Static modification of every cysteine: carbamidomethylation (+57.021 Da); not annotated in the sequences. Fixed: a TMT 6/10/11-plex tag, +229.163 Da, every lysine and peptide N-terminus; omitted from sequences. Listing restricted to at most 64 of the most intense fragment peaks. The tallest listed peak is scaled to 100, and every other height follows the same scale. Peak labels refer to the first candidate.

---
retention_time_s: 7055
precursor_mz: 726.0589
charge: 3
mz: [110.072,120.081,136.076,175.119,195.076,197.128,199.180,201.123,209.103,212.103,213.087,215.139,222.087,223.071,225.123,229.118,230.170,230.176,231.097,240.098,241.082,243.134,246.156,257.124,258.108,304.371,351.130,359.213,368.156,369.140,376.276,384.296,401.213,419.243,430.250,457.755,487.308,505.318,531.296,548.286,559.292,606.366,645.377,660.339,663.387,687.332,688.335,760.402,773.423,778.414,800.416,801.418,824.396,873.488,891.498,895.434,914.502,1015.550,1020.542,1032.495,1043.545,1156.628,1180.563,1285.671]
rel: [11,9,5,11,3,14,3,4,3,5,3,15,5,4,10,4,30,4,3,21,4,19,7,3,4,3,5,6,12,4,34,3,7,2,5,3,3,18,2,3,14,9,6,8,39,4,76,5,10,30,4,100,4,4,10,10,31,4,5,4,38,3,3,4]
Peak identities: [(376.276, "y1 +K"), (505.318, "y2 +E"), (606.366, "y3 +T"), (663.387, "y4 +G"), (778.414, "y5 +D"), (891.498, "y6 +I"), (1020.542, "y7 +E"), (359.213, "b1 +E"), (430.250, "b2 +A"), (559.292, "b3 +E"), (688.335, "b4 +E"), (801.418, "b5 +L"), (914.502, "b6 +I"), (1043.545, "b7 +E"), (1156.628, "b8 +I"), (1285.671, "b9 +E"), (487.308, "y2-H2O"), (645.377, "y4-H2O"), (760.402, "y5-H2O"), (873.488, "y6-H2O"), (531.296, "a3"), (660.339, "a4"), (773.423, "a5"), (1015.550, "a7"), (201.123, "int ID-CO"), (213.087, "int TE-H2O"), (215.139, "int EL-CO"), (225.123, "int EL-H2O"), (229.118, "int ID"), (231.097, "int TE"), (243.134, "int EL"), (230.170, "cleaved tag")]
Peptide matches: {"EAEELIEIEIDGTEK": 0.99}
Formula: C89[13C]8H160N18[15N]2O35
Theoretical neutral mass: 2175.1564 Da
Precursor mass error: -0.7 ppm
Measured neutral mass: 2175.155 Da
Stretches of unproven order: none

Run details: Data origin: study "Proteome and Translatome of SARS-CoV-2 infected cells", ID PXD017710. Sample origin: Homo sapiens. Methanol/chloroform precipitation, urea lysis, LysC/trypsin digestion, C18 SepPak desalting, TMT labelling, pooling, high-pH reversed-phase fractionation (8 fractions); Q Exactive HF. Sample conditions: run type: fraction series; material: cells; fraction: 1. The protein sample was treated with trypsin for digestion. Note that the data were acquired on Q Exactive HF with HCD fragmentation.